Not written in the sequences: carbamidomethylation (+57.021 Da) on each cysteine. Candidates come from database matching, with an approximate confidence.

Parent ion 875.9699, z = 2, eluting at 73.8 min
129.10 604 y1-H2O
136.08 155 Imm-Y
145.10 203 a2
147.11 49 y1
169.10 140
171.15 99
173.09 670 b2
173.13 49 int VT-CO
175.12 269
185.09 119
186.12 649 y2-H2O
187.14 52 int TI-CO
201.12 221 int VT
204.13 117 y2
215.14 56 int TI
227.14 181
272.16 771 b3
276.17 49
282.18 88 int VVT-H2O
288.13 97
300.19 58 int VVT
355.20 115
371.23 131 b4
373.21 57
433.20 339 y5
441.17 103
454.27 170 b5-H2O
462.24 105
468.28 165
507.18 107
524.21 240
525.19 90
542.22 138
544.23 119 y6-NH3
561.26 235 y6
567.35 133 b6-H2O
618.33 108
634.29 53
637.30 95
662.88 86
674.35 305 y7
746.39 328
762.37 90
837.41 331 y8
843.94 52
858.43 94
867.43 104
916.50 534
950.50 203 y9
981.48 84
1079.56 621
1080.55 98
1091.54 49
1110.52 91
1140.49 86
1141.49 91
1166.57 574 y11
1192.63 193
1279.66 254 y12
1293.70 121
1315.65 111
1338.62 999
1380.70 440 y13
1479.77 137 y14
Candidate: TAVVTISEIYLQGGDGK - 90%
Mods: none | Precursor error: +5.9 ppm | Explained intensity: 54% | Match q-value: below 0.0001 | Protein match: DUF4382 domain-containing protein (MXAN_3691, Q1D645) | Residues: 91-107 | Protein's organism: Myxococcus xanthus | Measured neutral mass: 1749.925 Da | Stretches of unproven order: T1-A2, S7-E8, G13-D15

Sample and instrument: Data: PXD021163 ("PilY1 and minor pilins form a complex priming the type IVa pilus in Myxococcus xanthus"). Species sampled: Myxococcus xanthus DK 1622. Recorded for this sample: strain: DK1622 derivative. Proteins were cut into peptides with trypsin. The instrument was Q Exactive.